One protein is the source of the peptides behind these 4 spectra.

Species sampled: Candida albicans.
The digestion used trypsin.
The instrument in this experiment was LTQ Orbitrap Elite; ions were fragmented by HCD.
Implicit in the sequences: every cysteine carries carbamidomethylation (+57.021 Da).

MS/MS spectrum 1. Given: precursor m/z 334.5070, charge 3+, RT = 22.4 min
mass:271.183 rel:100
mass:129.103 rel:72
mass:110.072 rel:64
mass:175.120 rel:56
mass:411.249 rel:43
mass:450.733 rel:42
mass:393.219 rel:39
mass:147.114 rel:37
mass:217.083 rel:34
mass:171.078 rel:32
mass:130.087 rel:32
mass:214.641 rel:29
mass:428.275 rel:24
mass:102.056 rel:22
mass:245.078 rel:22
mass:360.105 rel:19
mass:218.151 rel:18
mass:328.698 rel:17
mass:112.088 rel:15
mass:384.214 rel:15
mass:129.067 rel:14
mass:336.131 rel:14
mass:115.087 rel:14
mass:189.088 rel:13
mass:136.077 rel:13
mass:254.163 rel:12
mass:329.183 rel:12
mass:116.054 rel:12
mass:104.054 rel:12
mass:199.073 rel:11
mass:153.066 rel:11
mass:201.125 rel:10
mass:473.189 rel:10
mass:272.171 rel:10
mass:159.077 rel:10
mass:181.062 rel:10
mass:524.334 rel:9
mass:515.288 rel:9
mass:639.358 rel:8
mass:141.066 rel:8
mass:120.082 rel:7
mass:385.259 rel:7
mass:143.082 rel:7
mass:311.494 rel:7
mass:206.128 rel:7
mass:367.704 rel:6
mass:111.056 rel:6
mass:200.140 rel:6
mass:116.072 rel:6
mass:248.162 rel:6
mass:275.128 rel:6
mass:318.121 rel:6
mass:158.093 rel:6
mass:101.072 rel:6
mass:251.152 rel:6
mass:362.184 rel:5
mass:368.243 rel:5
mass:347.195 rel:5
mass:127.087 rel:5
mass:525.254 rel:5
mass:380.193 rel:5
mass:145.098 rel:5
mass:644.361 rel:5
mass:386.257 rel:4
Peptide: TDEDIPRR
ID confidence: 99%
What each peak is: 175.120 y(1), 428.275 y(3), 214.641 y(3)++, 271.183 y(4)++, 328.698 y(5)++, 393.219 y(6)++, 450.733 y(7)++, 217.083 b(2), 158.093 y(1)-NH3, 411.249 y(3)-NH3, 206.128 y(3)-NH3++, 524.334 y(4)-NH3, 639.358 y(5)-NH3, 384.214 y(6)-H2O++, 199.073 b(2)-H2O, 189.088 a(2), 245.078 DE internal, 254.163 PR internal, 360.105 DED internal, 473.189 DEDI internal, 102.056 imm E, 112.088 imm R-NH3

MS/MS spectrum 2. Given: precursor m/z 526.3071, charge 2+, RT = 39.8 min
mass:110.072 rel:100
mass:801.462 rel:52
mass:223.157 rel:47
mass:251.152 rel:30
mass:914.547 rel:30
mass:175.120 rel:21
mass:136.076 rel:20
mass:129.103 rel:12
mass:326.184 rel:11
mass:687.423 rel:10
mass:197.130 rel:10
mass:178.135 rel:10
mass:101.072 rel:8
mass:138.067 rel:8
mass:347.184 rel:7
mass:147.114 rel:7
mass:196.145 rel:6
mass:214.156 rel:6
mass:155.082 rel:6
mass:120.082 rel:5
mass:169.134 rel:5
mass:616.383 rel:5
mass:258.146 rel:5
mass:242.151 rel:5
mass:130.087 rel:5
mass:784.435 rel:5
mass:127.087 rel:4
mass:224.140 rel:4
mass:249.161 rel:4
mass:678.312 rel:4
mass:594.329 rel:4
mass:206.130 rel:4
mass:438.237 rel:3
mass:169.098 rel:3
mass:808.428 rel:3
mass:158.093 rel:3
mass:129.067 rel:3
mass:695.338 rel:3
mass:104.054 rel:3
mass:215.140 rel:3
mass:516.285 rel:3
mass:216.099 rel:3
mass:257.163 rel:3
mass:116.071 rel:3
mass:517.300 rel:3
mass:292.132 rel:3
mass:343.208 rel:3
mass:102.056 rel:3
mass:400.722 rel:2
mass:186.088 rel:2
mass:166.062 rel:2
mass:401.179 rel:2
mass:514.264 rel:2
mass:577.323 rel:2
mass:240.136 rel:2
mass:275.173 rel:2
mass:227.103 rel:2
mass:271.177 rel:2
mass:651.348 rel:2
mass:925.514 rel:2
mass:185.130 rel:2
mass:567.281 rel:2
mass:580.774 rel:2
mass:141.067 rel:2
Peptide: HLNASQIIR
ID confidence: 99%
What each peak is: 175.120 y(1), 616.383 y(5), 687.423 y(6), 801.462 y(7), 914.547 y(8), 251.152 b(2), 158.093 y(1)-NH3, 271.177 y(2)-NH3, 784.435 y(7)-NH3, 347.184 b(3)-H2O, 223.157 a(2), 517.300 p-H2O++, 186.088 NA internal, 216.099 SQ internal, 401.179 NASQ internal, 101.072 imm Q, 110.072 imm H
Likely interfering peptide: QLIQEYQK/2 at m/z 525.29, with 147.114 y(1), 242.151 b(2), 275.173 y(2), 438.237 y(3), 567.281 y(4), 695.338 y(5), 808.428 y(6)

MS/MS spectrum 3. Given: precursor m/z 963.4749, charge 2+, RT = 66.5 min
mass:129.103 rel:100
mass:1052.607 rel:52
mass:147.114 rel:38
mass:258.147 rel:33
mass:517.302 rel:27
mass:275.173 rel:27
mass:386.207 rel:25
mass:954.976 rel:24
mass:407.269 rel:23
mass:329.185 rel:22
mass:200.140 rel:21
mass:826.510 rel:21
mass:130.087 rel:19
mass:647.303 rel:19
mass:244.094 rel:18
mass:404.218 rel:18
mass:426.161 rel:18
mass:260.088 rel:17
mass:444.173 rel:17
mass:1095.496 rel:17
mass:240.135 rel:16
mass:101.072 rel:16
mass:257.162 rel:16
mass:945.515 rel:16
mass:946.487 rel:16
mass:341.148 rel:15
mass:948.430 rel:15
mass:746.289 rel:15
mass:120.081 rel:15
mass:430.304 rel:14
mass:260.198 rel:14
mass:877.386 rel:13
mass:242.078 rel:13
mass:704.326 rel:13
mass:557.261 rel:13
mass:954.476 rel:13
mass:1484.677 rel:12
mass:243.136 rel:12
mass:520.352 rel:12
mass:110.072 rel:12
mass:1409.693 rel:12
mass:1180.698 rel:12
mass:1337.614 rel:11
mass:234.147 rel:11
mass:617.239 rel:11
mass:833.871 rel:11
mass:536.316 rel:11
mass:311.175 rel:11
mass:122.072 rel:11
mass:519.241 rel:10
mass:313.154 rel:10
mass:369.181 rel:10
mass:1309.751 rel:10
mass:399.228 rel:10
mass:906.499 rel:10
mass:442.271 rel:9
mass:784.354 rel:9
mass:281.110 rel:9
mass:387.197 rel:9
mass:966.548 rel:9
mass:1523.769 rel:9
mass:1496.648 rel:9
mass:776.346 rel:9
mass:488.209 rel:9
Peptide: AKEIFNQFATEGANEEK
ID confidence: 99%
What each peak is: 147.114 y(1), 519.241 y(4), 647.303 y(6), 776.346 y(7), 877.386 y(8), 948.430 y(9), 1095.496 y(10), 1337.614 y(12), 1484.677 y(13), 200.140 b(2), 329.185 b(3), 442.271 b(4), 129.103 y(1)-H2O, 130.087 y(1)-NH3, 258.147 y(2)-H2O, 387.197 y(3)-H2O, 311.175 b(3)-H2O, 954.476 p-H2O++, 954.976 p-NH3++, 444.173 ANEE internal, 101.072 imm Q, 120.081 imm F

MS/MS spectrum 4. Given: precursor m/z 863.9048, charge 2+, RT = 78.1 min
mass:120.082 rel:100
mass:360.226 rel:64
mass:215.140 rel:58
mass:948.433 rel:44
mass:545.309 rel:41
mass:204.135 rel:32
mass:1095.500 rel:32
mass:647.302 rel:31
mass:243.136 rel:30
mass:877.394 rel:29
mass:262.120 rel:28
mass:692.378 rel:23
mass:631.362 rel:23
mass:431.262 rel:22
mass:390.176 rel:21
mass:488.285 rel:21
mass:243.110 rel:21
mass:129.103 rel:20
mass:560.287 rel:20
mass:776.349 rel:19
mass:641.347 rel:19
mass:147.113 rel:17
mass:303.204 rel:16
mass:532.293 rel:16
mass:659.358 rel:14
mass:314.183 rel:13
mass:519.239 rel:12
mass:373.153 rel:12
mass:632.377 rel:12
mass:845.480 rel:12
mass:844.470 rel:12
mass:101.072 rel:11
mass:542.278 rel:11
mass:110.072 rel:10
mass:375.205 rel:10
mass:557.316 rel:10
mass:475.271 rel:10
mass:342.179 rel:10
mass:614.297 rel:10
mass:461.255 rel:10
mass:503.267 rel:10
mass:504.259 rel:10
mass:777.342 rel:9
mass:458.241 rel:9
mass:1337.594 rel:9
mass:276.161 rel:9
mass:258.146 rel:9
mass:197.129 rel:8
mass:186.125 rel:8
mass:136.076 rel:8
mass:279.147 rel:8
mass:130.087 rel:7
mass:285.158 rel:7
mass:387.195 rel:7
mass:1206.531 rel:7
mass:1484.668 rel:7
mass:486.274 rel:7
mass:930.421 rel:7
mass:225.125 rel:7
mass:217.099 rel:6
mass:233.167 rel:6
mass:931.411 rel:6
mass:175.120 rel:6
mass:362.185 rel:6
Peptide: EIFNQFATEGANEEK
ID confidence: 99%
What each peak is: 147.113 y(1), 519.239 y(4), 647.302 y(6), 776.349 y(7), 877.394 y(8), 948.433 y(9), 1095.500 y(10), 1337.594 y(12), 1484.668 y(13), 243.136 b(2), 129.103 y(1)-H2O, 130.087 y(1)-NH3, 258.146 y(2)-H2O, 930.421 y(9)-H2O, 931.411 y(9)-NH3, 1206.531 y(11)-NH3, 225.125 b(2)-H2O, 614.297 b(5)-H2O, 215.140 a(2), 243.110 GAN internal, 375.205 IFN internal, 390.176 FNQ internal, 503.267 IFNQ internal, 101.072 imm Q, 120.082 imm F

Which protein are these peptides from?
Mitochondrial aspartate-glutamate transporter AGC1 (AGC1, Q5AL11).

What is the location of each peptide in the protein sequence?
AKEIFNQFATEGANEEK (10-26), EIFNQFATEGANEEK (12-26), TDEDIPRR (286-293), HLNASQIIR (479-487).

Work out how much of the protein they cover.
34 out of 731 residues (5%).